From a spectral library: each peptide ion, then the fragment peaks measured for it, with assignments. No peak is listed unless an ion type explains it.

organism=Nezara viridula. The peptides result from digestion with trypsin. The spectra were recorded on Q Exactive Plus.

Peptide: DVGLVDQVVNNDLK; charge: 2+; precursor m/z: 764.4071
129.10(10%) <y1-H2O>
130.09(7%) <y1-NH3>
143.12(13%) <internal GL-CO>
147.11(12%) <y1>
171.11(12%) <internal GL>
187.11(38%) <a2>
215.10(35%) <b2>
244.09(6%) <internal DQ>
260.20(9%) <y2>
270.18(11%) <internal VGL>
272.12(100%) <b3>
343.16(10%) <internal VDQ>
357.21(24%) <y3-H2O>
375.22(6%) <y3>
385.21(54%) <b4>
442.23(7%) <internal VDQV>
443.19(4%) <internal VNND>
456.28(4%) <a5>
484.28(11%) <b5>
489.27(12%) <y4>
586.28(7%) <y5-NH3>
603.31(33%) <y5>
685.35(4%) <y6-NH3>
702.38(44%) <y6>
727.36(6%) <b7>
801.45(21%) <y7>
826.43(4%) <b8>
912.48(10%) <y8-NH3>
929.50(16%) <y8>
1022.51(7%) <b10-NH3>
1027.50(8%) <y9-NH3>
1044.53(79%) <y9>
1143.60(57%) <y10>
1313.71(12%) <y12>
Reliability: 99%

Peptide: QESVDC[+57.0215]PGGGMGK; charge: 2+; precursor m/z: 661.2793
101.07(10%) <a1>
102.06(3%) <imm(E)>
129.10(15%) <y1-H2O>
130.09(4%) <y1-NH3>
147.11(5%) <y1>
186.12(11%) <y2-H2O>
187.11(5%) <y2-NH3>
204.13(16%) <y2>
212.10(12%) <internal PGG>
230.11(23%) <a2>
240.10(21%) <b2-H2O>
241.08(11%) <b2-NH3>
258.11(19%) <b2>
302.13(17%) <internal SVD>
327.13(10%) <b3-H2O>
328.11(13%) <b3-NH3>
335.17(5%) <y3>
345.14(12%) <b3>
392.20(5%) <y4>
426.20(5%) <b4-H2O>
427.18(13%) <b4-NH3>
449.22(8%) <y5>
506.24(6%) <y6>
541.22(21%) <b5-H2O>
542.21(12%) <b5-NH3>
603.29(100%) <y7>
652.27(97%) <precursor-H2O²⁺>
746.29(3%) <y8-NH3>
763.32(43%) <y8>
878.35(73%) <y9>
977.42(12%) <y10>
1064.45(42%) <y11>
1100.41(4%) <b11-H2O>
1175.45(3%) <b12>
Reliability: 99%